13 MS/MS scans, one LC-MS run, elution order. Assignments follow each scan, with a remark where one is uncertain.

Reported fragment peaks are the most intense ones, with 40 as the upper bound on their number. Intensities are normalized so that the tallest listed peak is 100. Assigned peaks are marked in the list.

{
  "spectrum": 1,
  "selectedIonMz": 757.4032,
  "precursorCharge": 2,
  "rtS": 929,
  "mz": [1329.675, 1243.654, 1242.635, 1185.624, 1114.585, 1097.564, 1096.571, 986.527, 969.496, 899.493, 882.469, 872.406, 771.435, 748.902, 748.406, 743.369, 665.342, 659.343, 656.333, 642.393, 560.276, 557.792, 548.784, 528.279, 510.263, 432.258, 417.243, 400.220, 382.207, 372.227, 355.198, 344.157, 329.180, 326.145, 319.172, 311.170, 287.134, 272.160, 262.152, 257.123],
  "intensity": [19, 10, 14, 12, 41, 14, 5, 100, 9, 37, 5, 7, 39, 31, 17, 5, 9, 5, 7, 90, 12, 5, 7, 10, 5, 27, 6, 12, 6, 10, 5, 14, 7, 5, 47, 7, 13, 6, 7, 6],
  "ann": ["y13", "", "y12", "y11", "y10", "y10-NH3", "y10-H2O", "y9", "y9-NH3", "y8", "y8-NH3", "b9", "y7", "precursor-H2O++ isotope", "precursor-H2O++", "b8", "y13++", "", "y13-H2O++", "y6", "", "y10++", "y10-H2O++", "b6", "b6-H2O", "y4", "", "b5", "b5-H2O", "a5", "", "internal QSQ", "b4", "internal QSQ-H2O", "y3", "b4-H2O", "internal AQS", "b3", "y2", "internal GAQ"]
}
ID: LASGAQSQEPILGSR (99%)
Monoisotopic mass: 1512.7896 Da | Matched intensity: 95% | Bonds covered: 11 of 14 | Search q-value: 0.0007 | Residues whose order the peaks leave open: L1-A2, P10-I11, S14-R15

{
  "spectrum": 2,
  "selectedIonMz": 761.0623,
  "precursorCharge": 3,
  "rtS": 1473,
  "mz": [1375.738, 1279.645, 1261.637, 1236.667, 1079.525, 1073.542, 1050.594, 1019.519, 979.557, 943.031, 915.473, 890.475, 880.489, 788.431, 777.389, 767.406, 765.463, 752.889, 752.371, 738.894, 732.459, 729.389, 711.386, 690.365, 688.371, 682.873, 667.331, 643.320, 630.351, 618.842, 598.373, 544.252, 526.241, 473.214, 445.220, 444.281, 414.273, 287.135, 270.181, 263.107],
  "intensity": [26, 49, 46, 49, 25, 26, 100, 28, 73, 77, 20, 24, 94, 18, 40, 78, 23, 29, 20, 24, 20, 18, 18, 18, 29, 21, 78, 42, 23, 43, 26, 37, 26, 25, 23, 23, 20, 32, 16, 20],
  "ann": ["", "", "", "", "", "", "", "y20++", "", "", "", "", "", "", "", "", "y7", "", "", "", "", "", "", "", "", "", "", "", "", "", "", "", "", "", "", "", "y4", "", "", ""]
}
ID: NKGC(cam)TLDDGVAAEAIHLTPAVK with an M+1 precursor (60%)

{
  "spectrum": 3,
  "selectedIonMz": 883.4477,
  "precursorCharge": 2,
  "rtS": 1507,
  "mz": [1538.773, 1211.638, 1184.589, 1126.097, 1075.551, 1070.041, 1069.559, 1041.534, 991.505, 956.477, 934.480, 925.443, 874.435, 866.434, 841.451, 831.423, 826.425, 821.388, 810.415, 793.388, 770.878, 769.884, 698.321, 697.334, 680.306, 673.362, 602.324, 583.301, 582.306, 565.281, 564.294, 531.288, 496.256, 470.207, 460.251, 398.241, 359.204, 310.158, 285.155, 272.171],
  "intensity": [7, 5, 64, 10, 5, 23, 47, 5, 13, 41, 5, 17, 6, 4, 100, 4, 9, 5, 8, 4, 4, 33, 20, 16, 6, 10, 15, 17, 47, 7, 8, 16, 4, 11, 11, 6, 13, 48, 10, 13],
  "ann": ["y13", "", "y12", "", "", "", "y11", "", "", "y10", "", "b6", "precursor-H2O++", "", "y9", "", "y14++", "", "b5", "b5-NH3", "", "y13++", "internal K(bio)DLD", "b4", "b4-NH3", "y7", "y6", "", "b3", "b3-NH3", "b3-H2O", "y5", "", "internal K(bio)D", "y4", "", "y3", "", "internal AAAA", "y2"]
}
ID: NLK(bio)DLDPAAAATSPR (90%)
Monoisotopic mass: 1764.8829 Da | Matched intensity: 77% | Bonds covered: 12 of 14 | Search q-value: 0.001 | Residues whose order the peaks leave open: P7-A8, P14-R15

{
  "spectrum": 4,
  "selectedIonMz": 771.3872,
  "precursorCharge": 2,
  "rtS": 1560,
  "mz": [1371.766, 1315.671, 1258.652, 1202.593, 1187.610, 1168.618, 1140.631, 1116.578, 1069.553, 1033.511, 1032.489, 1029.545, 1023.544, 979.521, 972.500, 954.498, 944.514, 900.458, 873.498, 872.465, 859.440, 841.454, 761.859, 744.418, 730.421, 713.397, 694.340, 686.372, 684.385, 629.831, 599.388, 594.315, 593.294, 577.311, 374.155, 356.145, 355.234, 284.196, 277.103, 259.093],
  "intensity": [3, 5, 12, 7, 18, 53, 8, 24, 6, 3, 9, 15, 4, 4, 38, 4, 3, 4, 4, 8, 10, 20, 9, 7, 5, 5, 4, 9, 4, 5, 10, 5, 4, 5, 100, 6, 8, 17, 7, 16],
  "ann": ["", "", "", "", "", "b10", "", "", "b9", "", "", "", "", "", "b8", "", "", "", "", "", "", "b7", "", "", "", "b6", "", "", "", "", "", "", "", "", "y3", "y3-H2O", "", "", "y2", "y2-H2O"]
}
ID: TFLITHQMPVPEE (99%)
Monoisotopic mass: 1540.7596 Da | Matched intensity: 51% | Bonds covered: 6 of 12 | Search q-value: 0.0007 | Residues whose order the peaks leave open: T1-H6

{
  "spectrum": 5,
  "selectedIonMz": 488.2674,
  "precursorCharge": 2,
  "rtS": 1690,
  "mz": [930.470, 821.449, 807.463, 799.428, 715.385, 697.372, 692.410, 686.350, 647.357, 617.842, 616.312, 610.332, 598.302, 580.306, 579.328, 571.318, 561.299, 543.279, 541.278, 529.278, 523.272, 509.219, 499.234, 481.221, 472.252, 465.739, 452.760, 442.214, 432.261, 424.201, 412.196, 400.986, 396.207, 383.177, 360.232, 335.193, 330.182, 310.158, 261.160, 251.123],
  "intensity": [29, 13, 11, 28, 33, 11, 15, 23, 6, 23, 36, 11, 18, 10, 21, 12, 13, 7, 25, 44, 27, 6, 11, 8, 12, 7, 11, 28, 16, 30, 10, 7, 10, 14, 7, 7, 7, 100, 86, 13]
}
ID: no peptide assigned

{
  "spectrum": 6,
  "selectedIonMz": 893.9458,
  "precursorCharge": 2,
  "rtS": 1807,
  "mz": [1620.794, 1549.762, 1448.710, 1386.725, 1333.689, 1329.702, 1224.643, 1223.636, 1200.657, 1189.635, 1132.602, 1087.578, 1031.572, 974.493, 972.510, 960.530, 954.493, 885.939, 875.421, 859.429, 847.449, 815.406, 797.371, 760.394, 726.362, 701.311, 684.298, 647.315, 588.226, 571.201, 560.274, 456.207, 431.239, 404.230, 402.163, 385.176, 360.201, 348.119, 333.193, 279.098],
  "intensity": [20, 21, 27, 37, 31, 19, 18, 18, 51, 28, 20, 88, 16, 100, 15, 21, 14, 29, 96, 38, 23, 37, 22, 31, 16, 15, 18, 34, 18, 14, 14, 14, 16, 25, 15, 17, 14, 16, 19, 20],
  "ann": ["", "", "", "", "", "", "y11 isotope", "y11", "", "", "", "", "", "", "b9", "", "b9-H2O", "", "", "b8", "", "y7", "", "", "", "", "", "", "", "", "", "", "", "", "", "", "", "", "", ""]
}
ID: FVTESPPTLPLQQMQA (60%)

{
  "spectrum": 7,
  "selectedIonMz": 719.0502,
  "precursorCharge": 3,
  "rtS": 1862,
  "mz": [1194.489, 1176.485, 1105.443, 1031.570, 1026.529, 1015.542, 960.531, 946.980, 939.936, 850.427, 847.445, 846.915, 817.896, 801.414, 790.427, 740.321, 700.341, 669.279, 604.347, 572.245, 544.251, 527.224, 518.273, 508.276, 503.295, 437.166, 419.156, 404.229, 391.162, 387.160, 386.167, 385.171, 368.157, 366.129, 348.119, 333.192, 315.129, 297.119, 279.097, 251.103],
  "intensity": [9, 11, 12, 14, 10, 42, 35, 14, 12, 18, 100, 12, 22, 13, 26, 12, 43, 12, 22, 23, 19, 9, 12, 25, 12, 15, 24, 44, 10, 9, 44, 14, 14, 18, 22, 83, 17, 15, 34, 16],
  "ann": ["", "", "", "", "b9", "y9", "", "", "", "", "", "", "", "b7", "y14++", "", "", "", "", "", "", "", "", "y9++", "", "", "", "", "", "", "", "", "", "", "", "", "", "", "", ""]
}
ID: GFEKLPEPQLPEDLTATLR with an M+1 precursor (60%)

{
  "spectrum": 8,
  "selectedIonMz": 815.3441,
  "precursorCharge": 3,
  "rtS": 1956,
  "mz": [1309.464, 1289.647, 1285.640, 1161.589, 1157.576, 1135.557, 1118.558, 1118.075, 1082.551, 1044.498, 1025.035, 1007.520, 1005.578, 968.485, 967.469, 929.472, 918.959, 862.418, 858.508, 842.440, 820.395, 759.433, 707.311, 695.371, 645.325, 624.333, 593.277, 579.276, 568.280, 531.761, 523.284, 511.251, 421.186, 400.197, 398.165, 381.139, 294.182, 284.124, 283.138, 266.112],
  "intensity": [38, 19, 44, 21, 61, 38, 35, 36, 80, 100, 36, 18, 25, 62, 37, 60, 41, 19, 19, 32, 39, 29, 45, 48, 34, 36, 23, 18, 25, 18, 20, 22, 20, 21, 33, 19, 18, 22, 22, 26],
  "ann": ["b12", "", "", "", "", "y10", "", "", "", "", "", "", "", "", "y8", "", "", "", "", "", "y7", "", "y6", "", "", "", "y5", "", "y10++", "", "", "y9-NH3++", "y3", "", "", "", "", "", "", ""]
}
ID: TGDDDFGLMGYDPAFLNTANC(cam)K and a sodium ion in place of a proton (+21.982 Da), position not fixed by the fragments (40%)

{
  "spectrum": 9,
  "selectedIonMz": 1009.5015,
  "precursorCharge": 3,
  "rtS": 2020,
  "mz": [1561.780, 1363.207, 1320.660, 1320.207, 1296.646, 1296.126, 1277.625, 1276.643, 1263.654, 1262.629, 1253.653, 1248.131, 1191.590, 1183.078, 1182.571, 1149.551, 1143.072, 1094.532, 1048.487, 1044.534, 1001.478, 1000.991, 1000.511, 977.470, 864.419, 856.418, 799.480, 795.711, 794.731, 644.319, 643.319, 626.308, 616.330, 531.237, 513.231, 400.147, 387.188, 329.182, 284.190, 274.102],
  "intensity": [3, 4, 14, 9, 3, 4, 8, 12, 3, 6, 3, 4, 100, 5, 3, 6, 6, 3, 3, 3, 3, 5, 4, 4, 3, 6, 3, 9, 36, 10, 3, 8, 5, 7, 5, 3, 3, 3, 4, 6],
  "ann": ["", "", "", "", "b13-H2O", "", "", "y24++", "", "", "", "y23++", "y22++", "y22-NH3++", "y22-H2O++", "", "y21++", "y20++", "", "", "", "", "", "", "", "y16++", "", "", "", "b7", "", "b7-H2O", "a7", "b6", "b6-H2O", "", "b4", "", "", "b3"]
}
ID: ASDLSGLPPTFIDVGGAETFRDEAVAYAR with an M+1 precursor (90%)
Monoisotopic mass: 3024.4829 Da | Matched intensity: 56% | Bonds covered: 8 of 28 | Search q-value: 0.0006 | Residues whose order the peaks leave open: A1-D3, T10-D13, V14-R29

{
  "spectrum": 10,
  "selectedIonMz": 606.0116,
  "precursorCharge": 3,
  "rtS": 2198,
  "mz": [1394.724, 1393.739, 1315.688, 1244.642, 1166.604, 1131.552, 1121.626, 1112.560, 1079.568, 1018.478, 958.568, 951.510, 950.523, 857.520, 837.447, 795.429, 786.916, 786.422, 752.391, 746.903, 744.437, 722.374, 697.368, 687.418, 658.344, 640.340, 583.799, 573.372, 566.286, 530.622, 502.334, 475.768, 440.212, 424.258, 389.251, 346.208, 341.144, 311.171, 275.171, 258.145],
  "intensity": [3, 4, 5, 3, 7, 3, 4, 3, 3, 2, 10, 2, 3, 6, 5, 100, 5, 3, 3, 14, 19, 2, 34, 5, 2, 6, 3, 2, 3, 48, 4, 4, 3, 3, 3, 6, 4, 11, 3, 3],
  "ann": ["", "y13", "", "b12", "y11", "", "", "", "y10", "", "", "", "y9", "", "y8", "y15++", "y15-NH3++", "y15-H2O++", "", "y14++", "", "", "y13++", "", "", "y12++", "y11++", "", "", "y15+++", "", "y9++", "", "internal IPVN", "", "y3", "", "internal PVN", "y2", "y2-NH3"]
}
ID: IIPVNLSELGGELIAQK plus a sodium ion in place of a proton (+21.982 Da), site not determined (90%)

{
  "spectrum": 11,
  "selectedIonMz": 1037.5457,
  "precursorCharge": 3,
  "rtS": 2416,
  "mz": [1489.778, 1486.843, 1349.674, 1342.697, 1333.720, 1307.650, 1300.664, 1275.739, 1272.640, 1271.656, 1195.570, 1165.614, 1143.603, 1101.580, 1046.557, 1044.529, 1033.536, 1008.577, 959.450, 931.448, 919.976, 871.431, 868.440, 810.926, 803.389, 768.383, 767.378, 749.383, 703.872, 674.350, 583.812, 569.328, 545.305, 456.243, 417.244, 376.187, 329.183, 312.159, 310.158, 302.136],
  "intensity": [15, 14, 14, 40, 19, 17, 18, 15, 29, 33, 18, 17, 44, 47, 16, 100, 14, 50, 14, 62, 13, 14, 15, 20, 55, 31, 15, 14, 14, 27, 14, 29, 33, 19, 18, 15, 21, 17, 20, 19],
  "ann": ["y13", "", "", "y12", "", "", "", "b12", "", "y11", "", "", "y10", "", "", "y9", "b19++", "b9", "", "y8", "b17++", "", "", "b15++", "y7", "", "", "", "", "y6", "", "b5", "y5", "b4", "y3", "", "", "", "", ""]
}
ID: LNVELKPDVPGIEDTFAQVLQEEGALER with an M+1 precursor (99%)
Monoisotopic mass: 3108.5979 Da | Matched intensity: 58% | Bonds covered: 14 of 27 | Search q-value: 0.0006 | Residues whose order the peaks leave open: L1-E4, K6-V9, P10-I12, E13-T15, G24-A25, L26-R28

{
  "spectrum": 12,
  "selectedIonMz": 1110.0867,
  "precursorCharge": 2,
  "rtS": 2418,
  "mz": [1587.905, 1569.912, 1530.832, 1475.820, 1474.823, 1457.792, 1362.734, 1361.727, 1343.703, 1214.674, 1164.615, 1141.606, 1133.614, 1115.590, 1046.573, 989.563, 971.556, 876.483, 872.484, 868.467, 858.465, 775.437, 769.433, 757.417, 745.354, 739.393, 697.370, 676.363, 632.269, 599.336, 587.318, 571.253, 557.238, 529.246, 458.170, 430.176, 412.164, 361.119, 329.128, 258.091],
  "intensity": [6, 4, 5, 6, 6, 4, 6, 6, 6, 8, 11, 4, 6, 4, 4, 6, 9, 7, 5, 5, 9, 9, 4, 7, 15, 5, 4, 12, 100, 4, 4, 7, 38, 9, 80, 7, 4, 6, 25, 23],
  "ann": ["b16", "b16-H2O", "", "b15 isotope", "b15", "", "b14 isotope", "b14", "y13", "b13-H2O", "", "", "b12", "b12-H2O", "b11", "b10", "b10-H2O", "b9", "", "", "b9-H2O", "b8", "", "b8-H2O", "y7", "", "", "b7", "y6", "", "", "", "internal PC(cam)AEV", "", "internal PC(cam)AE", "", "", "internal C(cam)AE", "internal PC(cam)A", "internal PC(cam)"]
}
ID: AVLTSGFVTLGSVELLPC(cam)AEVG (90%)
Monoisotopic mass: 2218.1555 Da | Matched intensity: 84% | Bonds covered: 9 of 21 | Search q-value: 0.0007 | Residues whose order the peaks leave open: A1-F7, V13-E14, P17-G22

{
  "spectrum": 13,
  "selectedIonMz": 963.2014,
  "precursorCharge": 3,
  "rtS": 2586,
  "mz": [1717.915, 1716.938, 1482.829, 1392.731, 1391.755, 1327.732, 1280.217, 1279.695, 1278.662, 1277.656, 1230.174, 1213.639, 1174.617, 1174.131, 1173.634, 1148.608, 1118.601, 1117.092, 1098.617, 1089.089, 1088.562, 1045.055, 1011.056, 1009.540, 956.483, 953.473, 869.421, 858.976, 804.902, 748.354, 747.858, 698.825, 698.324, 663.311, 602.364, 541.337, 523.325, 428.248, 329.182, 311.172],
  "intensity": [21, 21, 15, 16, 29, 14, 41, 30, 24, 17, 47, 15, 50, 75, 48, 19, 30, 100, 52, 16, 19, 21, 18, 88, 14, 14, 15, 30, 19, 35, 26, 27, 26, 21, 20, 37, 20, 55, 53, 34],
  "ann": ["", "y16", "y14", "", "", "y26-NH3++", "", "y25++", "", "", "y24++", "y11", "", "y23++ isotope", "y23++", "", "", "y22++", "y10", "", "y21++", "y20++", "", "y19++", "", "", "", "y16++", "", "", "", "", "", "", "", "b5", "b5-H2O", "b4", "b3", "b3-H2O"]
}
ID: NTIVLIGSAPGFPHGVIDPIEALSEIAR with an M+1 precursor (45%); NTIVIIGSAPGFPHGVIDPIEALSEIAR with an M+1 precursor (45%)

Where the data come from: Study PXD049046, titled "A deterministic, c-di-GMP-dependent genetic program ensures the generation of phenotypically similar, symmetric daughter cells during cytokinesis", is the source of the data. Organism of origin: Myxococcus xanthus. The study asks how the diguanylate cyclase DmxA is recruited to the cell division site in Myxococcus xanthus and how its cytokinesis-timed c-di-GMP burst yields phenotypically similar daughter cells. Proximity labelling with miniTurbo-tagged baits (DmxA, FtsK) versus an sfGFP-miniTurbo control was used in cephalexin-treated cells to find divisome partners. Recorded for this sample: material: cells; treatment: biotin 100 µM and cephalexin 35 µg/ml; time: 4 h; medium: 1% CTT liquid medium; extract: streptavidin enrichment of biotinylated proteins, on-bead tryptic digest. Digest: trypsin. The mass spectrometer used was Orbitrap Exploris 480, with HCD as the fragmentation method.